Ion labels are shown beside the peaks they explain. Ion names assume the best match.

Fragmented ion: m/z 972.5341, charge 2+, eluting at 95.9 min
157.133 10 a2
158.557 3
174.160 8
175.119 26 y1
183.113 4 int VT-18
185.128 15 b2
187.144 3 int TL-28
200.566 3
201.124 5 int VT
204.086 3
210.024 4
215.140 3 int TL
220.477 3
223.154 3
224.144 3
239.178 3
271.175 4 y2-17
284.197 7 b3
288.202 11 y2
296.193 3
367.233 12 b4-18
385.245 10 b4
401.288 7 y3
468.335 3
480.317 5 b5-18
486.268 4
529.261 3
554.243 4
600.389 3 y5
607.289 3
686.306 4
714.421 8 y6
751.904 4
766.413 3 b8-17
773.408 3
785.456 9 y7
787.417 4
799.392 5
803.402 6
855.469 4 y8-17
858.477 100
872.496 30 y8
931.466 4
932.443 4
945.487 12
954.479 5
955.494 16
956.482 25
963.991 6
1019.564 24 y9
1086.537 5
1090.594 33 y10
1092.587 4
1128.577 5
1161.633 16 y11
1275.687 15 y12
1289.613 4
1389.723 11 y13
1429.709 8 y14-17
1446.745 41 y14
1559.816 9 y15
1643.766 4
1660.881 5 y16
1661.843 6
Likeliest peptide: ALVTLGNNAAFSANQAIIR
Probability: 99%
Modified residues: none; Precursor mass error: -2.7 ppm; Explained intensity: 55%; Cleavages seen: 16 of 18; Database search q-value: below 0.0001

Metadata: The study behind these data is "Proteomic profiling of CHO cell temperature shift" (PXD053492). organism=Cricetulus griseus. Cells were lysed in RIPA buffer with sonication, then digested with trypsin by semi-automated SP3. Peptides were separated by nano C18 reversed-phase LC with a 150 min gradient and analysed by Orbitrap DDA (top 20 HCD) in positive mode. The sample: strain: CHO-K1 (monoclonal antibody producing); material: cells; medium: SFM-II; treatment: 37 °C (no shift). Protein digestion was performed with trypsin. The peptide ions were fragmented by HCD; the mass spectrometer was Orbitrap Eclipse.